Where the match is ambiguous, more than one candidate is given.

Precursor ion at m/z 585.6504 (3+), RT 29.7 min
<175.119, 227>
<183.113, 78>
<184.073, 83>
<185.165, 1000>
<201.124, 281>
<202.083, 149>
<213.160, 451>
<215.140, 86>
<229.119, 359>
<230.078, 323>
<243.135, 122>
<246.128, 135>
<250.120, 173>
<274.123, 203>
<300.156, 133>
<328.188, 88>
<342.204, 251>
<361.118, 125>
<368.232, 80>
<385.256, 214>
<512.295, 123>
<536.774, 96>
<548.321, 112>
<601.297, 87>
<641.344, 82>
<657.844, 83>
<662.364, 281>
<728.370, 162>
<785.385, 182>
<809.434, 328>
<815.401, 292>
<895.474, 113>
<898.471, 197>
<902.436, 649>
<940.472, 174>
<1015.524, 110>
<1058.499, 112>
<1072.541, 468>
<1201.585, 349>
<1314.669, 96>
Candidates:
1) IVEVIEGLSSSESHIR (very strong)
Modified residues: none
Elemental formula: C75H127N21O27
Calculated monoisotopic mass: 1753.9210 Da
Precursor error: +4.7 ppm
Share of listed intensity explained: 66%
Cleavages seen: 12 of 15
Measured neutral mass: 1753.929 Da
Annotation:
175.119	y1
183.113	int(LS-H2O)
185.165	a2
201.124	int(LS)
213.160	b2
215.140	int(IE-CO)
229.119	int(VE)
243.135	int(IE)
300.156	int(IEG)
328.188	int(VEV)
342.204	b3
512.295	y4
536.774	y10 2+
601.297	y11 2+
641.344	y5
657.844	y12 2+
728.370	y6
815.401	y7
902.436	y8
1015.524	y9
1072.541	y10
1201.585	y11
1314.669	y12
Likely interfering peptide: NDMFNYPLR/2 at m/z 585.28, with b2 230.078, b3 361.118, y3 385.256, y4 548.321, y5 662.364, y6 809.434, y7 940.472

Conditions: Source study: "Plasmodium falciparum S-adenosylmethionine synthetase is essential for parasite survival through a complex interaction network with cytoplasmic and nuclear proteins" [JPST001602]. The enzyme used for digestion was trypsin. The technique used to fragment the peptides was HCD.